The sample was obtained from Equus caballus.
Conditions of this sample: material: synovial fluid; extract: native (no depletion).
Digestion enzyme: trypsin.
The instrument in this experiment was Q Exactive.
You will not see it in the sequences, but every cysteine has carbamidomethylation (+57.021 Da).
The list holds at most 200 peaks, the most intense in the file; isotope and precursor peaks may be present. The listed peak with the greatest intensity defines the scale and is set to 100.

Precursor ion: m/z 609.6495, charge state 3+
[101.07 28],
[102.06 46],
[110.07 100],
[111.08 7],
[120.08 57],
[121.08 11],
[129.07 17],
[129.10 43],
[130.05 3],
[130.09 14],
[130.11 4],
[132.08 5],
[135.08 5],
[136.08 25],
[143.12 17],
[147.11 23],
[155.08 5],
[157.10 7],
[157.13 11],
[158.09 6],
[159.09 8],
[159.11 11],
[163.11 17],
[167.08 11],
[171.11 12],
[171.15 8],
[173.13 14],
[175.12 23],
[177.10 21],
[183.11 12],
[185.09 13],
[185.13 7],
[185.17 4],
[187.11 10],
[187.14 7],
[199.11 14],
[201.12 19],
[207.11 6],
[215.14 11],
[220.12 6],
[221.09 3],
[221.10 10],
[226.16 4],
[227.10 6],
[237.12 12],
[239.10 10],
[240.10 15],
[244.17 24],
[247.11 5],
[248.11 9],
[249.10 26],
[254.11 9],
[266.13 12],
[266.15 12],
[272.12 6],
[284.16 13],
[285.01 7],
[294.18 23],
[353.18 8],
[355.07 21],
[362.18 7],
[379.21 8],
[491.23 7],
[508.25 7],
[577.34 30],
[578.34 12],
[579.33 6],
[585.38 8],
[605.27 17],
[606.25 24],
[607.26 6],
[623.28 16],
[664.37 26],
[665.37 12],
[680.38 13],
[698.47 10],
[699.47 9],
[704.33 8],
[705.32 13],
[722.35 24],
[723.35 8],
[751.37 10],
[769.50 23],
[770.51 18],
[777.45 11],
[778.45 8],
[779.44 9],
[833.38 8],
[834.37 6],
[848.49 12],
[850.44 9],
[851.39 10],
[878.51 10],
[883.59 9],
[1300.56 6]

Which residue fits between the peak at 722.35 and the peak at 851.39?
The two peaks differ by 129.04; this matches glutamate (E), residue mass 129.04.

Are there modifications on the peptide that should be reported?
Modifications to report: none.

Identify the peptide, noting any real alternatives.
QHLEDVEQALSPSVFK (0.99)

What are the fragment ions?
  110.07 immonium H
  120.08 immonium F
  102.06 immonium E
  129.10 y1-H2O
  577.34 y5
  101.07 a1
  249.10 b2-NH3
  664.37 y6
  722.35 b6
  606.25 b5-NH3
  147.11 y1
  294.18 y2
  201.12 int. LS
  605.27 b5-H2O
  623.28 b5
  173.13 int. LS-CO
  130.09 y1-NH3
  185.09 int. SP
  705.32 b6-NH3
  284.16 int. PSV
  578.34 y5 isotope
  665.37 y6 isotope
  266.15 int. PSV-H2O
  266.13 b2
  183.11 int. LS-H2O
  848.49 y8
  159.11 int. SV-CO
  121.08 immonium F isotope
  157.13 int. AL-CO
  777.45 y7
  167.08 int. SP-H2O
  851.39 b7
  187.11 int. SV
  254.11 int. SPS-H2O
  248.11 b2-H2O
  704.33 b6-H2O
  723.35 b6 isotope
  833.38 b7-H2O
  778.45 y7 isotope
  379.21 b3
  157.10 int. SP-CO
  362.18 b3-NH3
  491.23 b4-NH3
  185.13 int. AL
  111.08 immonium H isotope
  508.25 b4
  607.26 b5-NH3 isotope
  834.37 b7-NH3
  272.12 int. SPS
  130.11 y1-H2O isotope

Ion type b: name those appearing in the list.
b2, b3, b4, b5, b6 and b7.